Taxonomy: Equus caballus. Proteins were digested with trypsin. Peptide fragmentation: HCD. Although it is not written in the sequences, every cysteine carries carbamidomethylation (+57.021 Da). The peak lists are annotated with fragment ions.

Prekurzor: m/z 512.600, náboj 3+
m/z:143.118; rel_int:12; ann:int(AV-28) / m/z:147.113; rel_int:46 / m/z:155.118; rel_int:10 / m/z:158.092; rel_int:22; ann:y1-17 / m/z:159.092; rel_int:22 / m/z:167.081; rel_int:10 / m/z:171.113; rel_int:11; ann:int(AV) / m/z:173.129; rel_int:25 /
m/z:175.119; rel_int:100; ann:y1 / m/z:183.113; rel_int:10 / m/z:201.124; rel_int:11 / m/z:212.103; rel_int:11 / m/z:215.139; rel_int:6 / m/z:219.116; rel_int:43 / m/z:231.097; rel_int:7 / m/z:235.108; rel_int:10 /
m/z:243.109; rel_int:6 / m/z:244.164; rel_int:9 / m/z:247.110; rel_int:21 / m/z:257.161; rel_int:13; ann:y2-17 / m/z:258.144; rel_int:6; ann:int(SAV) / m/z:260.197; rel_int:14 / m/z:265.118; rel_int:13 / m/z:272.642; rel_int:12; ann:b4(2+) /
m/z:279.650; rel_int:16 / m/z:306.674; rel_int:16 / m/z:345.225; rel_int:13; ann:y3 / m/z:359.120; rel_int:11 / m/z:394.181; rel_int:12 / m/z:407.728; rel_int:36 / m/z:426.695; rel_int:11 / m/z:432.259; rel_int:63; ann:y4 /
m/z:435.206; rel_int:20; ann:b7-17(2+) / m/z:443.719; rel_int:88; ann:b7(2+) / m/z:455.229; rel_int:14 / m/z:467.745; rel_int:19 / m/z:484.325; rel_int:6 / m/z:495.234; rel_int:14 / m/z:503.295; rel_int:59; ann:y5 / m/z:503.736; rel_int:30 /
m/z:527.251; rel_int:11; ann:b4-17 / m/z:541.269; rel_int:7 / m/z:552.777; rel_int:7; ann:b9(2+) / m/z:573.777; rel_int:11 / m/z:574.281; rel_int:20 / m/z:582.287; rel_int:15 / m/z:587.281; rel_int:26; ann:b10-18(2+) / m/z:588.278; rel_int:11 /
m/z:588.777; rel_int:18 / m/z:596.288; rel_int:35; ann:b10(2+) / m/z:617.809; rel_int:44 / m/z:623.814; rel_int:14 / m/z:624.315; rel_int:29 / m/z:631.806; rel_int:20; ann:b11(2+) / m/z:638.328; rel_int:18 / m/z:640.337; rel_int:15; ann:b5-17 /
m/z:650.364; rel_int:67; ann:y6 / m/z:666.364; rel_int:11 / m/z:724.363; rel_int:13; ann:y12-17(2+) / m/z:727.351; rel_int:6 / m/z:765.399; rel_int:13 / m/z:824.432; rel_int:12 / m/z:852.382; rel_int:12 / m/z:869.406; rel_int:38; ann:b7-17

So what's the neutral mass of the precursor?
The value is 1534.778 Da, the product of (m/z − 1.00728) and 3.

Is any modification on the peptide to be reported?
Modifications to report: none.

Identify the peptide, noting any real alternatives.
ACRRLNDFASAVR
Confidence in the match: 99%

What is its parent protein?
Cytochrome c oxidase subunit 5A, mitochondrial (COX5A, A0A5F5Q0G4), residues 97 to 109.